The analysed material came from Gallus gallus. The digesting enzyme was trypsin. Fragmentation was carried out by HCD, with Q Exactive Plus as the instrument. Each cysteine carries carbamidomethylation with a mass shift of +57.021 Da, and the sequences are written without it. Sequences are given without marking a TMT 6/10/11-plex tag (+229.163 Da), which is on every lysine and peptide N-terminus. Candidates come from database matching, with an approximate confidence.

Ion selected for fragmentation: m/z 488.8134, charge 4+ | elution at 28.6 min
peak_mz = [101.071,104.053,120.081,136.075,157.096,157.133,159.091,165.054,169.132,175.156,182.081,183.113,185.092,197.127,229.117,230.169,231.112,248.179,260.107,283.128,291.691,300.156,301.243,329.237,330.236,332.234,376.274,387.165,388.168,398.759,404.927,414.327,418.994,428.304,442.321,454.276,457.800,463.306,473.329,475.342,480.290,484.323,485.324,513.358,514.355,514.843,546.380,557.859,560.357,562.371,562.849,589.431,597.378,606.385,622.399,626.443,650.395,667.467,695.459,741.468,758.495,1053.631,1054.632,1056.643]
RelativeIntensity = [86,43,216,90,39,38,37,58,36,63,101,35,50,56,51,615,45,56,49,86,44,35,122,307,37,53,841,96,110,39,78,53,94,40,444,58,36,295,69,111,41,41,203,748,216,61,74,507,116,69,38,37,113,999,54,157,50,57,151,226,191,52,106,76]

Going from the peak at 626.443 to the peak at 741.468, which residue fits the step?
gap=115.025; residue=aspartate (D); residue mass=115.027

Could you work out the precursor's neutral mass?
Evaluating 4 × (m/z − 1.00728) gives 1951.224 Da.

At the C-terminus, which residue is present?
K (lysine).

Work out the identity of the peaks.
y1 (376.274), y2 (463.306), y3 (562.371), y5 (758.495), y6++ (457.800), y8++ (557.859), y9++ (606.385), b1 (329.237), b2 (442.321), b3 (513.358), b4 (626.443), b5 (741.468), y9-H2O++ (597.378), a1 (301.243), a2 (414.327), internal PS-CO (157.096), internal PV-CO (169.132), internal PS (185.092), internal PV (197.127), internal LD (229.117), internal ALD (300.156), internal PSLR (454.276), internal PSLRPV (650.395), whole tag (230.169)

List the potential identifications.
VLALDPSLRPVVSK [0.99]

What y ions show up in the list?
y1, y2, y3, y5, y6, y8 and y9.

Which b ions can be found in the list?
b1, b2, b3, b4 and b5.

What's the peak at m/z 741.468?
At m/z 741.468: b5, corresponding to the first 5 residues (VLALD), charge 1+.